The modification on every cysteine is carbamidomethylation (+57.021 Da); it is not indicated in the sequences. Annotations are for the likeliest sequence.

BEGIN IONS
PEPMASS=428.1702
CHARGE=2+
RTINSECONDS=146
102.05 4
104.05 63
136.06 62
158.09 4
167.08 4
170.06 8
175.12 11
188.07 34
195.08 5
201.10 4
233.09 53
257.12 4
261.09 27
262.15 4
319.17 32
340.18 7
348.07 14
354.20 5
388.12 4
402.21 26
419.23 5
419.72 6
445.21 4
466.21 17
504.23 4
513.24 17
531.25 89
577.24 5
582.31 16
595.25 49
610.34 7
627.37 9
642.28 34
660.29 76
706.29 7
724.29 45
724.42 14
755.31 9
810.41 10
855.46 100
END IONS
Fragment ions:
102.05 E immonium
104.05 M immonium
158.09 y1-NH3
175.12 y1
233.09 a2
261.09 b2
262.15 y2
319.17 y3
402.21 y4-CH4SO
466.21 y4
531.25 y5-CH4SO
577.24 y5-H2O
595.25 y5
660.29 y6-CH4SO
706.29 y6-H2O
724.29 y6
Proposed peptides:
1. MEEM[Oxidation]GSR | firm, 99%
Molecular formula: C31H54N10O14S2; Calculated monoisotopic mass: 854.3262 Da; Share of listed intensity explained: 57%; Bonds covered: 6 of 6; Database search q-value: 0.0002; Precursor neutral mass: 854.326 Da; Order not shown by the fragments: none

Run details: The digesting enzyme was trypsin. Which instrument? Orbitrap Fusion Lumos.